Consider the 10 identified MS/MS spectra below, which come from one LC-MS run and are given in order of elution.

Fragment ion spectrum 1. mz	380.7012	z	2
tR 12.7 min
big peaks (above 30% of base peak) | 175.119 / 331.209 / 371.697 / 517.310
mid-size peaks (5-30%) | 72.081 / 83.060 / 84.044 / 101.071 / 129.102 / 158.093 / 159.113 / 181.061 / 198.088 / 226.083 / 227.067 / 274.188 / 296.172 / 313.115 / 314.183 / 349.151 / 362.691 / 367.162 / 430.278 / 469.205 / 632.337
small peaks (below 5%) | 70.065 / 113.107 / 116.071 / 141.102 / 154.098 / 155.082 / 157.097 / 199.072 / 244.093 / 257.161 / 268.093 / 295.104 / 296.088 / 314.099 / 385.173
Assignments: 72.081 [V immonium], 84.044 [Q-NH3 immonium], 101.071 [a1], 129.102 [int VG-CO], 157.097 [int VG], 158.093 [y1-NH3], 175.119 [y1], 226.083 [b2-H2O], 227.067 [b2-NH3], 244.093 [b2], 257.161 [y2-NH3], 274.188 [y2], 313.115 [b3-H2O], 314.099 [b3-NH3], 314.183 [y3-NH3], 331.209 [y3], 371.697 [prec-H2O²⁺], 430.278 [y4], 469.205 [b5-H2O], 517.310 [y5], 632.337 [y6]
Match: QDSVGVR
Match probability: 99%
Calculated mass: 759.3875 Da
Matched intensity: 76%
Taxon: Pisum sativum
Stretches of unproven order: none

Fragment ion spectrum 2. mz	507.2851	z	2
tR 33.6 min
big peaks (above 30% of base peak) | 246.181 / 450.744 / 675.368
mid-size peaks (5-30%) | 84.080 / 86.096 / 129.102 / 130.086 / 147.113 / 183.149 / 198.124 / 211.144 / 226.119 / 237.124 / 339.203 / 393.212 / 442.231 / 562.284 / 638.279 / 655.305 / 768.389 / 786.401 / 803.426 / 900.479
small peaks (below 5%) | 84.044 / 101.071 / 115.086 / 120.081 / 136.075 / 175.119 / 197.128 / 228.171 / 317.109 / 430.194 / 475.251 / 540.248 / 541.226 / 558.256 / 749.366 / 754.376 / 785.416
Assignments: 84.044 [Q-NH3 immonium], 84.080 [K-NH3 immonium], 86.096 [L/I immonium], 101.071 [Q immonium], 129.102 [y1-H2O], 130.086 [y1-NH3], 147.113 [y1], 183.149 [a2], 198.124 [int PQ-CO], 211.144 [b2], 226.119 [int PQ], 228.171 [y2-H2O], 246.181 [y2], 317.109 [int SND], 339.203 [b3], 393.212 [y7-H2O²⁺], 430.194 [int ISND], 442.231 [y8-NH3²⁺], 450.744 [y8²⁺], 475.251 [y4], 562.284 [y5], 655.305 [int PQISND], 675.368 [y6], 768.389 [b7], 785.416 [y7-H2O], 786.401 [y7-NH3], 803.426 [y7], 900.479 [y8]
Match: IPQISNDVK
Match probability: 99%
Calculated mass: 1012.5553 Da
Matched intensity: 91%
Taxon: Pisum sativum
Stretches of unproven order: N6-D7

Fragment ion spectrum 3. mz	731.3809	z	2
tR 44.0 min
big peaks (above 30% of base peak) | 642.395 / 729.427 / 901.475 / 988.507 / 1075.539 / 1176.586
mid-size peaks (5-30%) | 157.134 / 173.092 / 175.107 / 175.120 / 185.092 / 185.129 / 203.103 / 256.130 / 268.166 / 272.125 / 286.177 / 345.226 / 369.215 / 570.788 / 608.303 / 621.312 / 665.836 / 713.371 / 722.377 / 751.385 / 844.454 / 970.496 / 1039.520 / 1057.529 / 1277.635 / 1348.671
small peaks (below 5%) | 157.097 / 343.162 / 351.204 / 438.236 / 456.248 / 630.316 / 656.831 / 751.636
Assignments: 157.097 [int SP-CO], 157.134 [a2], 173.092 [int AT], 175.107 [int TT-CO], 175.120 [y1], 185.092 [int SP], 185.129 [b2], 203.103 [int TT], 268.166 [b3-H2O], 272.125 [int SPS], 286.177 [b3], 345.226 [y3], 369.215 [b4-H2O], 456.248 [b5-H2O], 630.316 [y13-H2O²⁺], 642.395 [y6], 665.836 [y14-H2O²⁺], 722.377 [prec-H2O²⁺], 729.427 [y7], 844.454 [y8], 901.475 [y9], 970.496 [y10-H2O], 988.507 [y10], 1057.529 [y11-H2O], 1075.539 [y11], 1176.586 [y12], 1277.635 [y13], 1348.671 [y14]
Match: IATTSSGDSPSLGIR
Match probability: 99%
Calculated mass: 1460.7471 Da
Matched intensity: 89%
Taxon: Pisum sativum
Stretches of unproven order: P10-L12, G13-I14

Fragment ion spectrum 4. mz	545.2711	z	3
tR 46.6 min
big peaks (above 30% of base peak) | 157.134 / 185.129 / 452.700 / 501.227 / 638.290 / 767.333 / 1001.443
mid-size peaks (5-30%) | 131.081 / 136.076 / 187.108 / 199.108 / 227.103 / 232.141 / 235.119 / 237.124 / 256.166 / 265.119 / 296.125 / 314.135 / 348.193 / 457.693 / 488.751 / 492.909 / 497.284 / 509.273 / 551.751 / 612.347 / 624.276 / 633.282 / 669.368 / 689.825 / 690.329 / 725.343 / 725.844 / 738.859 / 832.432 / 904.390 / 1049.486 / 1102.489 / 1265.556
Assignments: 136.076 [Y immonium], 157.134 [a2], 185.129 [b2], 199.108 [int TP], 232.141 [y2], 235.119 [int PH], 237.124 [int YT-CO], 256.166 [b3], 265.119 [int YT], 348.193 [int AIY], 452.700 [y8²⁺], 501.227 [y9²⁺], 551.751 [y10²⁺], 624.276 [y11-H2O²⁺], 633.282 [y11²⁺], 638.290 [y6], 689.825 [y12²⁺], 690.329 [y12²⁺ 13C], 725.343 [y13²⁺], 725.844 [y13²⁺ 13C], 767.333 [y7], 904.390 [y8], 1001.443 [y9], 1102.489 [y10], 1265.556 [y11]
Match: ALAIYTPHEGGYEGR
Match probability: 99%
Calculated mass: 1632.7896 Da
Matched intensity: 78%
Taxon: Pisum sativum
Stretches of unproven order: A1-L2, G10-E13, G14-R15

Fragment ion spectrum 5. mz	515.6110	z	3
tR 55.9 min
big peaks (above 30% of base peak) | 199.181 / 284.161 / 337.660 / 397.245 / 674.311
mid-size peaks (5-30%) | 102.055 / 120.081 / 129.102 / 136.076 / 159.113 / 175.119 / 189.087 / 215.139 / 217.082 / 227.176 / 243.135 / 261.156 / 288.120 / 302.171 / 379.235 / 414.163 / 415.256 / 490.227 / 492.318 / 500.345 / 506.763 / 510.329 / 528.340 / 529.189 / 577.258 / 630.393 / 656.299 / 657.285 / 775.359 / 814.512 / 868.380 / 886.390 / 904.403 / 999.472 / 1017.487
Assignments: 102.055 [E immonium], 129.102 [y1-H2O], 189.087 [int ST], 199.181 [a2], 215.139 [int TI], 227.176 [b2], 243.135 [int IE], 261.156 [y2], 284.161 [int IST-H2O], 302.171 [int IST], 337.660 [y6²⁺], 397.245 [b4-H2O], 414.163 [int PSND], 415.256 [b4], 490.227 [y4], 500.345 [a5], 510.329 [b5-H2O], 528.340 [b5], 577.258 [y5], 656.299 [y6-H2O], 657.285 [y6-NH3], 674.311 [y6], 775.359 [y7], 886.390 [y8-H2O], 904.403 [y8], 999.472 [y9-H2O], 1017.487 [y9]
Match: IISTIIETPSNDNK
Match probability: 99%
Calculated mass: 1543.8094 Da
Matched intensity: 84%
Taxon: Pisum sativum
Stretches of unproven order: S3-T4, N11-D12, N13-K14

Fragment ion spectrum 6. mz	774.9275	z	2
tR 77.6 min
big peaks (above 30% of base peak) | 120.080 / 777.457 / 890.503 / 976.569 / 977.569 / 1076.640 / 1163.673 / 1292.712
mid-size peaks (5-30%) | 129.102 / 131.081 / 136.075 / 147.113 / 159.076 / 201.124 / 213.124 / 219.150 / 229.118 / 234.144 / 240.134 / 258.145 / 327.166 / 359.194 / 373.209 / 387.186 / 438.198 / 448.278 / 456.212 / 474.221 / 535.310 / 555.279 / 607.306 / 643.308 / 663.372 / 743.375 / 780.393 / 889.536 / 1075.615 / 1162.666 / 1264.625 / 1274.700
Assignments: 129.102 [y1-H2O], 131.081 [a2], 147.113 [y1], 159.076 [b2], 234.144 [y2], 240.134 [b3-H2O], 258.145 [b3], 359.194 [a4], 387.186 [b4], 448.278 [y4], 456.212 [b5-H2O], 474.221 [b5], 535.310 [y5], 555.279 [b6-H2O], 663.372 [y6], 889.536 [y8], 976.569 [y9], 1162.666 [y11], 1274.700 [y12-NH3]
Match: SAVESVSLLQSTLSK
Match probability: 99%
Calculated mass: 1547.8407 Da
Matched intensity: 39%
Taxon: Pisum sativum
Stretches of unproven order: S1-A2, T12-L13

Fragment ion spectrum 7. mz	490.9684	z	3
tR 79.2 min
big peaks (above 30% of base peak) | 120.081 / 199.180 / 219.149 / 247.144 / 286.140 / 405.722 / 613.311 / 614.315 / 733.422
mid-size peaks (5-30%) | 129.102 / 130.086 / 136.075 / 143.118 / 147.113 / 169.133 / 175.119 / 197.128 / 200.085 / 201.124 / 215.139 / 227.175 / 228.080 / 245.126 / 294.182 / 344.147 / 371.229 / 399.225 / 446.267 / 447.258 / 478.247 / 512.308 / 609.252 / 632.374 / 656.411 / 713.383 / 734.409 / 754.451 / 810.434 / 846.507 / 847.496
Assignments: 129.102 [y1-H2O], 130.086 [y1-NH3], 147.113 [y1], 199.180 [a2], 227.175 [b2], 286.140 [int LGD], 399.225 [int ILGD], 446.267 [y4], 512.308 [b5], 632.374 [y6], 733.422 [y7], 846.507 [y8]
Match: LILGDIITSVNGKK
Match probability: 99%
Calculated mass: 1469.8817 Da
Matched intensity: 31%
Taxon: Pisum sativum
Stretches of unproven order: L3-D5, S9-V10, N11-K13

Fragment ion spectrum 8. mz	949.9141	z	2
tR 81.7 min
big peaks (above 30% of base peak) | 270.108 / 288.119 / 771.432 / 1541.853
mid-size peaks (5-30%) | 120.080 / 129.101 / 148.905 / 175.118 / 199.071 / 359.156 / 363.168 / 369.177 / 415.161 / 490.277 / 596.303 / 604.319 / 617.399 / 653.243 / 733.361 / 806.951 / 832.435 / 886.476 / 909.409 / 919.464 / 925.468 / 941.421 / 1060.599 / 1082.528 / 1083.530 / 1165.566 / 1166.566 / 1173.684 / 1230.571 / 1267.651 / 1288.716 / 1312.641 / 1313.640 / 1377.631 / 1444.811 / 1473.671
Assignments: 120.080 [F immonium], 175.118 [y1], 199.071 [b2-NH3], 363.168 [b3], 490.277 [y4], 604.319 [y5], 653.243 [b5-NH3], 733.361 [y6], 832.435 [y7], 919.464 [y8], 1082.528 [y9], 1165.566 [y10-CH4SO], 1166.566 [y10-CH4SO 13C], 1312.641 [y11-CH4SO]
Match: QSFC[Carbamidomethyl]FM[Oxidation]YSVENPAFR
Match probability: 99%
Calculated mass: 1897.8127 Da
Matched intensity: 25%
Taxon: Pisum sativum
Stretches of unproven order: Q1-F3, C4-M6, P12-F14

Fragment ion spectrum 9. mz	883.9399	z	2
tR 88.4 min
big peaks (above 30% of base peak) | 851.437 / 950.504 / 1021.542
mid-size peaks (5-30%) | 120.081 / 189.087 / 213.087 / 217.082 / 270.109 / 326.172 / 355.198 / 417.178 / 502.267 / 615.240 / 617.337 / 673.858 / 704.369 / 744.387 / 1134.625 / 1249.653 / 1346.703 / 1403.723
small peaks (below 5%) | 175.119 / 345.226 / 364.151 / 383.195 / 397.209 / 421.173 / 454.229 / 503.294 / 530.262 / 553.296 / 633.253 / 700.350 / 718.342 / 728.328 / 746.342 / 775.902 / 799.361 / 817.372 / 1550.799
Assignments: 120.081 [F immonium], 175.119 [y1], 189.087 [a2], 213.087 [int PD], 217.082 [b2], 270.109 [int GPD], 326.172 [int PDI], 345.226 [y3], 364.151 [b3], 383.195 [int GPDI], 397.209 [int PDIA], 417.178 [int FGPD], 421.173 [b4], 502.267 [y10-H2O²⁺], 503.294 [y5], 615.240 [b6-H2O], 617.337 [y6], 633.253 [b6], 673.858 [y13²⁺], 704.369 [y7], 718.342 [a7], 728.328 [b7-H2O], 746.342 [b7], 775.902 [y15²⁺], 799.361 [b8-H2O], 817.372 [b8], 851.437 [y8], 950.504 [y9], 1021.542 [y10], 1134.625 [y11], 1249.653 [y12], 1346.703 [y13], 1403.723 [y14], 1550.799 [y15]
Match: SEFGPDIAVFSNSAGLR
Match probability: 99%
Calculated mass: 1765.8635 Da
Matched intensity: 95%
Taxon: Pisum sativum
Stretches of unproven order: S1-E2, S13-A14, G15-L16

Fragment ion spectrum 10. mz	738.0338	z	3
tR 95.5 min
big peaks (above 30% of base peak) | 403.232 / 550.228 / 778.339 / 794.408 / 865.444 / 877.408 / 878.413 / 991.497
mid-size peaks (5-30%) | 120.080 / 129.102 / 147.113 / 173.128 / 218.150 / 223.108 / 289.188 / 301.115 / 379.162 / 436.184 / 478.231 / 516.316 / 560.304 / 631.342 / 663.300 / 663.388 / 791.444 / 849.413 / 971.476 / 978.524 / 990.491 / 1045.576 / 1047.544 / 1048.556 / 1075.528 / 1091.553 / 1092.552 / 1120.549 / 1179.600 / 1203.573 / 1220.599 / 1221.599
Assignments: 129.102 [y1-H2O], 147.113 [y1], 223.108 [a2], 301.115 [int AND], 379.162 [b3], 478.231 [b4], 560.304 [y5], 631.342 [y6], 794.408 [y7], 865.444 [y8], 978.524 [y9], 1047.544 [y10-H2O], 1048.556 [y10-H2O 13C], 1179.600 [y11]
Match: SYQVLANDAANSLAYALQDGK
Match probability: 90%
Calculated mass: 2211.0808 Da
Matched intensity: 26%
Taxon: Pisum sativum
Stretches of unproven order: S1-Q3, L5-A10, N11-S12, L17-G20

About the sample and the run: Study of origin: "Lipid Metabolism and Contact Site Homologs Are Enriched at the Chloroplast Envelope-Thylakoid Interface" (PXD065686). Material from Lathyrus oleraceus was analysed. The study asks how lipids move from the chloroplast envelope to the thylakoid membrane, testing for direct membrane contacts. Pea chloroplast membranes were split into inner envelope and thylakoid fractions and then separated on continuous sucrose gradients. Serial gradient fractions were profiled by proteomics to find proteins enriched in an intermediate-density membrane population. Sample details: material: chloroplast membrane fraction; extract: sucrose gradient membrane fraction, in-gel tryptic digest. The sample was digested using trypsin. Data acquired on Orbitrap Eclipse.